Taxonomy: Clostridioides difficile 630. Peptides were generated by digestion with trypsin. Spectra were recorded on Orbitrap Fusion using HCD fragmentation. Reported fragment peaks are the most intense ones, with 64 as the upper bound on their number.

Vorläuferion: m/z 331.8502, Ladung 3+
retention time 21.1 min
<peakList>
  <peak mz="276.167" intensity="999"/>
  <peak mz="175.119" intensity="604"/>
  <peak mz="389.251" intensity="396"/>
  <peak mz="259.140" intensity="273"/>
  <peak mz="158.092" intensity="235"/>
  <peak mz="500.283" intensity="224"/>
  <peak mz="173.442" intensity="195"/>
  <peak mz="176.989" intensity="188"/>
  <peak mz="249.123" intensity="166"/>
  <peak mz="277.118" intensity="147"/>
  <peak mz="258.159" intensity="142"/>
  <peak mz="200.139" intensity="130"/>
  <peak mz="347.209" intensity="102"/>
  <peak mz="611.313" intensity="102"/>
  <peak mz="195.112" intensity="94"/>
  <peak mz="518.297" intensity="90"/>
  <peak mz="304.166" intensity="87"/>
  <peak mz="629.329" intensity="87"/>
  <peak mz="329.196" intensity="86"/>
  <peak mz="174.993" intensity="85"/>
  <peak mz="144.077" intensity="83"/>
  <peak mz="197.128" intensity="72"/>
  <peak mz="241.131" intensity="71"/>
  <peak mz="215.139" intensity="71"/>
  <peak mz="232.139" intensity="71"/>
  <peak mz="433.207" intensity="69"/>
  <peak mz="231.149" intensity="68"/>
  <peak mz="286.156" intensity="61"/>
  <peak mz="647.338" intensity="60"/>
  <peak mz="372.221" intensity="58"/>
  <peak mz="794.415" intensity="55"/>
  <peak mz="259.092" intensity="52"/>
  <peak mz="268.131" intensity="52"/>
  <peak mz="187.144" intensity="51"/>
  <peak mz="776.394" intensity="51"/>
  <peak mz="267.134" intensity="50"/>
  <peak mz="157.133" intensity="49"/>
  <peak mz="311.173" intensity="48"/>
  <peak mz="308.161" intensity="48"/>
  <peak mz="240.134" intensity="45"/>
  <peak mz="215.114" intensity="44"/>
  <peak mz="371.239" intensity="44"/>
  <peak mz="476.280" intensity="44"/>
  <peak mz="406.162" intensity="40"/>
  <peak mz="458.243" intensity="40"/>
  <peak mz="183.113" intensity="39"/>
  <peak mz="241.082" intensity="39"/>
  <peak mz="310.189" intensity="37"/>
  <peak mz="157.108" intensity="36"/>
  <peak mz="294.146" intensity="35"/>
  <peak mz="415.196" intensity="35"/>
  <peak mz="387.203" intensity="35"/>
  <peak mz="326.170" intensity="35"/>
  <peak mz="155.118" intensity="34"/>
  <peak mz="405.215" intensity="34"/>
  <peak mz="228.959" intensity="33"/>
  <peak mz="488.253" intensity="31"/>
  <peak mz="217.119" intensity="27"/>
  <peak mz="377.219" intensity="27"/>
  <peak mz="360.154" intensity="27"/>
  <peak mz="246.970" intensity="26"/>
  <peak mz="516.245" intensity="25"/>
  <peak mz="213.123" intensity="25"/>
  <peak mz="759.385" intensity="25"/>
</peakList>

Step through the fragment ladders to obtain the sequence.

From precursor m/z 331.8502 and charge 3+, the neutral mass comes to 992.529 Da.

Reading the y ions from the C-terminus, with water plus a proton (19.018) as the start:
y1 175.119: +156.101 = R
y2 276.167: +101.048 = T
y3 389.251: +113.084 = L/I
y4 518.297: +129.046 = E
y5 647.338: +129.041 = E
y6 794.415: +147.077 = F
What remains between the final y ion and the whole peptide (MH+)? 199.12 = perhaps A + K (order unknown)

b series from the N-terminal end, starting value H+ (1.007):
b2 200.139: +199.132 = perhaps A + K (order unknown)
b3 347.209: +147.070 = F

Reading, N- to C-terminus: {199.132}FEELTR (unresolved stretches are given as masses). Any L could be I.

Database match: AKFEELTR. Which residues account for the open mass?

The gap of 199.132 is AK, calculated 199.132.
Total: 992.529 Da calculated, 992.529 Da from the precursor.

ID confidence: very strong, 99%
Ions assigned: {"276.167": "y2", "175.119": "y1", "389.251": "y3", "259.140": "y2-NH3", "158.092": "y1-NH3", "500.283": "y4-H2O", "249.123": "int(FE-CO)", "277.118": "int(FE)", "258.159": "y2-H2O", "200.139": "b2", "347.209": "b3", "518.297": "y4", "629.329": "y5-H2O", "329.196": "b3-H2O", "197.128": "int(LT-H2O)", "215.139": "int(LT)", "647.338": "y5", "372.221": "y3-NH3", "794.415": "y6", "259.092": "int(EE)", "187.144": "int(LT-CO)", "776.394": "y6-H2O", "371.239": "y3-H2O", "406.162": "int(FEE)", "458.243": "b4-H2O", "183.113": "b2-NH3", "241.082": "int(EE-H2O)", "157.108": "y1-H2O", "294.146": "b5-H2O 2+", "387.203": "int(KFE-H2O)", "405.215": "int(KFE)"}